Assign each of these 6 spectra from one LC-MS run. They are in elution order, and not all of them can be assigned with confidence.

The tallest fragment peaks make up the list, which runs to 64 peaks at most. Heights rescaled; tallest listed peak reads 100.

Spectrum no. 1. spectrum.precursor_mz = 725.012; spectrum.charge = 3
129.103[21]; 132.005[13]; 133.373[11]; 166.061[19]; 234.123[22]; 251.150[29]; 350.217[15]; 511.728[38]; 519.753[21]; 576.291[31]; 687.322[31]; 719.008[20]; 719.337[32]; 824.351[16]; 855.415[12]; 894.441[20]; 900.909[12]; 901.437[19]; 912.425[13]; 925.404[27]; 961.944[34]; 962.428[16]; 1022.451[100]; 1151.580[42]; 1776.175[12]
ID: IHVDRGSEEKPTQEN(+0.98)NYR
Estimated confidence: 50%
Also possible: IHVDRGSEEKPTQ(+0.98)ENNYR, 20%; IHVDRGSEEKPTQENN(+0.98)YR, 15%
Source protein: Sodium-dependent phosphate transporter 2 (Slc20a2, Q80UP8)
Fragment assignments (top candidate): y8 (1022.451), b10 (1151.580), y8^2 (511.728), y16^2 (961.944), prec-NH3^3 (719.337), y17^3 (687.322), b10^2 (576.291), b2 (251.150), y7 (925.404), b8 (894.441), prec-H2O^3 (719.008), y6 (824.351), b3 (350.217)

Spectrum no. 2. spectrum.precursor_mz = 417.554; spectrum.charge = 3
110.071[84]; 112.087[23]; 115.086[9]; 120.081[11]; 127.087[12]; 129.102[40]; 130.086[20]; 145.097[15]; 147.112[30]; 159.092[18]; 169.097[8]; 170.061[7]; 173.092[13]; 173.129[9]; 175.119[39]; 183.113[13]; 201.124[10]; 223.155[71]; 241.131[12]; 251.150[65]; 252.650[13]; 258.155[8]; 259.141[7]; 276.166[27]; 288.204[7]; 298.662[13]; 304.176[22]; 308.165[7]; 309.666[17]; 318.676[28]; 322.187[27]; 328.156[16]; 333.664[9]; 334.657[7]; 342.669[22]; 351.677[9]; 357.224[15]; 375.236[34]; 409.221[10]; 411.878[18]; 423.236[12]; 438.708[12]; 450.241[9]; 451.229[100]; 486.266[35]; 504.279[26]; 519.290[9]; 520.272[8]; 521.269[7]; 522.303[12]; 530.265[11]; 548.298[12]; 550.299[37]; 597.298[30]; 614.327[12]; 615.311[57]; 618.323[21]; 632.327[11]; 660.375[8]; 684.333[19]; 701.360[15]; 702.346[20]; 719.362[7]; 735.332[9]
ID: unknown

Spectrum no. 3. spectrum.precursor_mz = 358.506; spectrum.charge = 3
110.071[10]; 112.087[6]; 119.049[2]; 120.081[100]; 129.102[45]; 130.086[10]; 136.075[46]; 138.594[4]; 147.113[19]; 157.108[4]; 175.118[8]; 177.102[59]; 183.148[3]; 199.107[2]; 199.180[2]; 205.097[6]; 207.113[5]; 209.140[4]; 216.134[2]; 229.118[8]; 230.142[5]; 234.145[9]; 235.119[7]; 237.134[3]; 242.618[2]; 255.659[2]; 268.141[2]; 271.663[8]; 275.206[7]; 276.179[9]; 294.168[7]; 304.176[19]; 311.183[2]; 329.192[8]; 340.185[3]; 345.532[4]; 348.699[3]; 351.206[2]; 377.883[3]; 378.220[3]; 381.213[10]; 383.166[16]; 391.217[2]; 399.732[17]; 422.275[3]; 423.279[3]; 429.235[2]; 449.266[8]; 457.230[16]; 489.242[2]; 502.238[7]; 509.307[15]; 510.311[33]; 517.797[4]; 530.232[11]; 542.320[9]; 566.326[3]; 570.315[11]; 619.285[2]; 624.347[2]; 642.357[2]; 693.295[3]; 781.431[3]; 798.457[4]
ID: E(-18.01)RDFYFSK
Estimated confidence: 50%
Also possible: ERD(-18.01)FYFSK, 35%
Fragment assignments (top candidate): imm(F) (120.081), imm(Y) (136.075), y1-H2O (129.102), y1 (147.113), b3 (383.166), b4 (530.232), y1-NH3 (130.086), y3 (381.213), y2 (234.145), a4 (502.238), imm(R-NH3) (112.087), b5 (693.295), b2 (268.141), y2-H2O (216.134)

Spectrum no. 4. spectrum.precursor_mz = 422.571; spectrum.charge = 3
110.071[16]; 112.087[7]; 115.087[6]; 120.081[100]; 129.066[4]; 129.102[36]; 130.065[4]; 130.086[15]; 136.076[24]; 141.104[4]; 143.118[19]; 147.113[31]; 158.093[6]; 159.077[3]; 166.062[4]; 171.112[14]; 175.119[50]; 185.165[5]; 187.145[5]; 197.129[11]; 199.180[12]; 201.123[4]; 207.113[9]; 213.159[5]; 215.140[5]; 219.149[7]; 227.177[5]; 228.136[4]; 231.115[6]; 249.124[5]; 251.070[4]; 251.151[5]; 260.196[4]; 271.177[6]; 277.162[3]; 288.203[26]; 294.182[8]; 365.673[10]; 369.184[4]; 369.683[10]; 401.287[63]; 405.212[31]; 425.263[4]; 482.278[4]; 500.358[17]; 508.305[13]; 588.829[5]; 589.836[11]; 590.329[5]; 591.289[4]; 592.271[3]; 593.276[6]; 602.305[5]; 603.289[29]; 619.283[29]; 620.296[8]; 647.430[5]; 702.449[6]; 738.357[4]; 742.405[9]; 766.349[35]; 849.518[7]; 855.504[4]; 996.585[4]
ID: SFRP(+15.99)DFVLIR
Estimated confidence: 45%
Fragment assignments: imm(F) (120.081), y3 (401.287), y1 (175.119), b6 (766.349), b5 (619.283), y2 (288.203), y4 (500.358), int. LI-CO (199.180), y9^2 (589.836), a2 (207.113), imm(R-NH3) (112.087), y1-NH3 (158.093), y2-NH3 (271.177), int. VL (213.159), y5 (647.430), int. VL-CO (185.165), int. LI (227.177), a6 (738.357), a5 (591.289)

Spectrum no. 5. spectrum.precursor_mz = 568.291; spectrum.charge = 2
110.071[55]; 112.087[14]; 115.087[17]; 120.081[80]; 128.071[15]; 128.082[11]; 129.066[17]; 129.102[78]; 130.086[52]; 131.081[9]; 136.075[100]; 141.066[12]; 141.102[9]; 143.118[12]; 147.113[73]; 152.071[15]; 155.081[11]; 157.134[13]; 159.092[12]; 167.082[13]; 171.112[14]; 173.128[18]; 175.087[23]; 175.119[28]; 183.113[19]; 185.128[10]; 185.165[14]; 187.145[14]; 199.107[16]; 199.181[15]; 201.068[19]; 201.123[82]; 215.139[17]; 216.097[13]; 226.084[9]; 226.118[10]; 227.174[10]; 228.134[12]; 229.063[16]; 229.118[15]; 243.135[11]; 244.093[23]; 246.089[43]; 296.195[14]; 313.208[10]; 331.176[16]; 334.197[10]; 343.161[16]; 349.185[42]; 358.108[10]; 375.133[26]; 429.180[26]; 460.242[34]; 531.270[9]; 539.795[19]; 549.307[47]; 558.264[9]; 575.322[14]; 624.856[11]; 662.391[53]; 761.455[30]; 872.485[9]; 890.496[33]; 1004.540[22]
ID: MNEVISLW(+15.99)K
Estimated confidence: 90%
PTMs: oxidation on W8
Residues the ladder does not order: S6-L7
Fragment assignments: y1-H2O (129.102), y1 (147.113), y5 (662.391), y1-NH3 (130.086), y4 (549.307), b2 (246.089), y2 (349.185), y7 (890.496), y6 (761.455), b3 (375.133), y8 (1004.540), b2-NH3 (229.063), y2-H2O (331.176), int. NEV (343.161), imm(W) (159.092), b3-NH3 (358.108), y7-H2O (872.485)

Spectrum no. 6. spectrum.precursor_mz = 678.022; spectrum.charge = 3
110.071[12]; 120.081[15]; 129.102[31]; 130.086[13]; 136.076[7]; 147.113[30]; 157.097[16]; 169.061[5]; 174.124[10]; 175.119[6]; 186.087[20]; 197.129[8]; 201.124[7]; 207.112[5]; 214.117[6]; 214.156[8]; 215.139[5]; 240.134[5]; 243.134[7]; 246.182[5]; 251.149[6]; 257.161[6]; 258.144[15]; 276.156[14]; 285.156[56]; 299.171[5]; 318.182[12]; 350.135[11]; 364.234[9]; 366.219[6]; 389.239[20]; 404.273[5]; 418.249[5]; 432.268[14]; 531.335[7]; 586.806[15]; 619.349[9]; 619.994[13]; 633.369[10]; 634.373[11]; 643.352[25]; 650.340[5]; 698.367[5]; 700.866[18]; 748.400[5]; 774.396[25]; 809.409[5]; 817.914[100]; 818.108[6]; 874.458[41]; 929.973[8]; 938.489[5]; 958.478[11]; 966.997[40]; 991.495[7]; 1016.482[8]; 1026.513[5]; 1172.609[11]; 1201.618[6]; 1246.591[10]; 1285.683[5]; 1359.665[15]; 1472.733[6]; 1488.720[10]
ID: VGQISFDLPRQGDMVLEK
Estimated confidence: 99%
PTMs: none
Residues the ladder does not order: P9-D13, M14-V15
Fragment assignments: y14^2 (817.914), b3 (285.156), y15^2 (874.458), y17^2 (966.997), a2 (129.102), y1 (147.113), y11^2 (643.352), y13^2 (774.396), int. GQ (186.087), y3 (389.239), y12^2 (700.866), b2 (157.097), imm(F) (120.081), y2-H2O (258.144), y10^2 (586.806), y2 (276.156), y1-NH3 (130.086), y17-NH3^2 (958.478), y10 (1172.609), int. SFD (350.135), y5 (619.349), y16-NH3^2 (929.973), int. IS (201.124), int. LE (243.134), a3 (257.161), y16^2 (938.489), int. GQI (299.171), int. LE-CO (215.139), y11 (1285.683)

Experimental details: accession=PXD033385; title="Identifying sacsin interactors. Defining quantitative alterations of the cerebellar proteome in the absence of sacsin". The study covers Homo sapiens and Mus musculus. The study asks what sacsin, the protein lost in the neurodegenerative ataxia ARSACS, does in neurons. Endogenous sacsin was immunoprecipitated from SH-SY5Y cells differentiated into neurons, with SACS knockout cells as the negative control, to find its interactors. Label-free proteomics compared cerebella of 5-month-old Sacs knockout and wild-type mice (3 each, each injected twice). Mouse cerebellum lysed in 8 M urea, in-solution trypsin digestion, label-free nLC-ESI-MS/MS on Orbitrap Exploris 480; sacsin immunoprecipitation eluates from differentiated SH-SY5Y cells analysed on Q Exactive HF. Experimental condition: strain: C57BL/6; material: cerebellum; genotype: wild type; extract: whole tissue lysate (8 M urea); method: Orbitrap Exploris 480. Digestion enzyme: trypsin. Which fragmentation method? HCD.